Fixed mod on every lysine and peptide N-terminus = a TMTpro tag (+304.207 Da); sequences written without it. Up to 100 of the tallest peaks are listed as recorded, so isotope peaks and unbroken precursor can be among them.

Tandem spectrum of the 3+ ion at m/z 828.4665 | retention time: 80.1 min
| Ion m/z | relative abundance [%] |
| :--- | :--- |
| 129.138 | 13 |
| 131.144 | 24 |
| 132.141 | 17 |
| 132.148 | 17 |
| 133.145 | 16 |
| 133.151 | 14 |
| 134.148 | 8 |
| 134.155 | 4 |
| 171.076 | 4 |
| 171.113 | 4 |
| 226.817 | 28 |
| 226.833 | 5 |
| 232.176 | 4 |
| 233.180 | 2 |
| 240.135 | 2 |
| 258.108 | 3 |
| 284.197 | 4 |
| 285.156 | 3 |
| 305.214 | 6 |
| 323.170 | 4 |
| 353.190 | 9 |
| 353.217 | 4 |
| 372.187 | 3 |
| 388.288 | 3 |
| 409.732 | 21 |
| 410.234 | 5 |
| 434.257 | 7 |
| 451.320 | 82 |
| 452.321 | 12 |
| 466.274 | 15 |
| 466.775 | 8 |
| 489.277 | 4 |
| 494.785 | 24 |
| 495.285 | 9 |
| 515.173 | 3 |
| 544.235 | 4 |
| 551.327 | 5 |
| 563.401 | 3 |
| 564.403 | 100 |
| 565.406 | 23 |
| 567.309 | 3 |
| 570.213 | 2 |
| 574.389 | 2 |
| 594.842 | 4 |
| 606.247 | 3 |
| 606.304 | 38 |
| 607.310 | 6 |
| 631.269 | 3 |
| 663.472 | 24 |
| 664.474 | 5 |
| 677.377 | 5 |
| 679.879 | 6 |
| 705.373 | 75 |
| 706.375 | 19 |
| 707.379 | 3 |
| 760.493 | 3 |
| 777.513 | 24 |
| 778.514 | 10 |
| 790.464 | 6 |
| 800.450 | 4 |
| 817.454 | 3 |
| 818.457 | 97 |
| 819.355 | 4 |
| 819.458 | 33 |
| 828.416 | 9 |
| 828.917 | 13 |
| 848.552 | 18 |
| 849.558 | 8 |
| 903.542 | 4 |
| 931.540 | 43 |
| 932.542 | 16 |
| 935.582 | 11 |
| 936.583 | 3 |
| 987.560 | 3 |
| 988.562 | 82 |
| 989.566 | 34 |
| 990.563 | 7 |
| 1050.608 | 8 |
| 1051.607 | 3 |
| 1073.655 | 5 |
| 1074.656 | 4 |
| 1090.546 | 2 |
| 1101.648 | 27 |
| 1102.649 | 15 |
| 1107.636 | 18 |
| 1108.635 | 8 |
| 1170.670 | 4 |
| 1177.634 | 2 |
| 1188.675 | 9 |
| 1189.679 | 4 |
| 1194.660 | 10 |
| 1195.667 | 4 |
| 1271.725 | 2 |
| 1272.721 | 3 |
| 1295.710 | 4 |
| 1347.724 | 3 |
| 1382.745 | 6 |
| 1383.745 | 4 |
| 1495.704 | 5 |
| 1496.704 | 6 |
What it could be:
  EGDVLLGISTSGN[+0.9840]SANVIK [99%]
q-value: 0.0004 | Residues whose order the peaks leave open: G2-D3
Peak identities: 129.138 [reporter ion], 131.144 [reporter ion], 132.141 [reporter ion], 132.148 [reporter ion], 133.145 [reporter ion], 133.151 [reporter ion], 134.148 [reporter ion], 134.155 [reporter ion], 171.113 [internal LG], 284.197 [internal LLG], 285.156 [internal ANV], 305.214 [tag ion], 372.187 [internal SANV], 434.257 [b1], 451.320 [y1], 452.321 [y1 M+1], 564.403 [y2], 565.406 [y2 M+1], 606.304 [b3], 607.310 [b3 M+1], 663.472 [y3], 664.474 [y3 M+1], 677.377 [a4], 705.373 [b4], 706.375 [b4 M+1], 707.379 [b4 M+2], 760.493 [y4-17], 777.513 [y4], 778.514 [y4 M+1], 790.464 [a5], 800.450 [b5-18], 818.457 [b5], 819.458 [b5 M+1], 848.552 [y5], 849.558 [y5 M+1], 903.542 [a6], 931.540 [b6], 932.542 [b6 M+1], 935.582 [y6], 936.583 [y6 M+1], 988.562 [b7], 989.566 [b7 M+1], 990.563 [b7 M+2], 1050.608 [y7], 1051.607 [y7 M+1], 1073.655 [a8], 1074.656 [a8 M+1], 1101.648 [b8], 1102.649 [b8 M+1], 1107.636 [y8], 1108.635 [y8 M+1], 1170.670 [b9-18], 1177.634 [y9-17], 1188.675 [b9], 1189.679 [b9 M+1], 1194.660 [y9], 1195.667 [y9 M+1], 1271.725 [b10-18], 1272.721 [b10-18 M+1], 1295.710 [y10], 1382.745 [y11], 1383.745 [y11 M+1]

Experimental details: The proteins had been digested by trypsin. MS used: Orbitrap Fusion Lumos.